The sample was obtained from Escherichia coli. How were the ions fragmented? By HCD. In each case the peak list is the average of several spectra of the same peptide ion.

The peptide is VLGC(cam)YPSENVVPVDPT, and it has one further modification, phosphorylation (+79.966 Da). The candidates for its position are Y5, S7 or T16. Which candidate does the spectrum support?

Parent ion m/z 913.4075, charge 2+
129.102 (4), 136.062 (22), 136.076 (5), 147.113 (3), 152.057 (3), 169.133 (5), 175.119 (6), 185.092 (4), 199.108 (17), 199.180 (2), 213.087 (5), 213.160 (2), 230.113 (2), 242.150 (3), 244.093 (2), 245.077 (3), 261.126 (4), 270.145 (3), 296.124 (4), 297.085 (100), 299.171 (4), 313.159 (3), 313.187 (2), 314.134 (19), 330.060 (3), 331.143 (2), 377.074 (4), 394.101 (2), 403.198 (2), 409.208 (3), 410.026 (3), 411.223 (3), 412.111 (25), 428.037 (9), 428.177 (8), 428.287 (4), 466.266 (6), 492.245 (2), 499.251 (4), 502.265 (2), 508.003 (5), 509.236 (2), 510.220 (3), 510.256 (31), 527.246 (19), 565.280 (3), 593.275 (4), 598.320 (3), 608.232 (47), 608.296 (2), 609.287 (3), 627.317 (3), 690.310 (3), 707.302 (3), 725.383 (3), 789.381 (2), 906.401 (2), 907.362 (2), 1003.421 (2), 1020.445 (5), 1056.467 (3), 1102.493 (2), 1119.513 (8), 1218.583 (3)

Putting the modification on T16 matches y2+ at 297.085, y3+ at 412.111 and y5+ at 608.232; putting it on S7 does not. Compatible with y2+ at 297.085, y3+ at 412.111 and y5+ at 608.232: T16. Not compatible: Y5. Modified at T16: VLGC(cam)YPSENVVPVDPT(ph).

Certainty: confident, 99%
Fragment assignments: imm Y (136.076), int PS (185.092), y2-H3PO4+ (199.108), int DP (213.087), b2+ (213.160), int EN (244.093), int YP (261.126), y2+ (297.085), int NVV (313.187), y3-H3PO4+ (314.134), int LGC(cam) (331.143), y3-H2O+ (394.101), int PVDP (409.208), int VPVD (411.223), y3+ (412.111), int PSEN (428.177), y5-H3PO4+ (510.256), int PSENV (527.246), a5+ (565.280), b5+ (593.275), y5+ (608.232), y6+ (707.302), b8+ (906.401), b9-NH3+ (1003.421), b9+ (1020.445), b10-NH3+ (1102.493), b10+ (1119.513), b11+ (1218.583)